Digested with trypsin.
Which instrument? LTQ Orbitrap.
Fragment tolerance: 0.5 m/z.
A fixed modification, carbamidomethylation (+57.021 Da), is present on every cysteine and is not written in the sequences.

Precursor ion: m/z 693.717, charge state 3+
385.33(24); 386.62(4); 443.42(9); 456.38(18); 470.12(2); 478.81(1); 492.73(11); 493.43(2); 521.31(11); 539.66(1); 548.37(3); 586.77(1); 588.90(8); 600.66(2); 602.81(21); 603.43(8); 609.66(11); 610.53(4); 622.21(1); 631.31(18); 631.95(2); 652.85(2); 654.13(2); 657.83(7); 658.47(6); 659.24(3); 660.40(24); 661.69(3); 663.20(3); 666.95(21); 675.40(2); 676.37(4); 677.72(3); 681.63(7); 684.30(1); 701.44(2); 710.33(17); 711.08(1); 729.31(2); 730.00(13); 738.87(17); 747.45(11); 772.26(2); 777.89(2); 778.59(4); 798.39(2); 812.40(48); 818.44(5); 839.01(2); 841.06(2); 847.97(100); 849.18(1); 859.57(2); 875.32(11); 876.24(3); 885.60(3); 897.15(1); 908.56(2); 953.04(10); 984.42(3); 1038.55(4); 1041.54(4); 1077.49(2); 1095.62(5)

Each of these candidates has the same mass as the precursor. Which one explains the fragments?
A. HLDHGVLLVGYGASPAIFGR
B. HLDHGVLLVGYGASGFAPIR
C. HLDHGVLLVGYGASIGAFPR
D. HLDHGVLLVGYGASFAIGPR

B

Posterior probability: 99%
Peak identities: 385.33 y3 | 443.42 b8²⁺ | 456.38 y4 | 492.73 b9²⁺ | 521.31 b10²⁺ | 548.37 y11²⁺ | 588.90 y12-H2O²⁺ | 602.81 b11²⁺ | 603.43 y5 | 631.31 b12²⁺ or a6 | 660.40 y6 | 666.95 b13²⁺ | 710.33 b14²⁺ | 730.00 b15-H2O²⁺ | 738.87 b15²⁺ | 747.45 y7 | 812.40 b16²⁺ | 818.44 y8 | 847.97 b17²⁺ | 885.60 b8 | 953.04 b19²⁺ | 1038.55 y10 | 1041.54 b10 | 1095.62 y11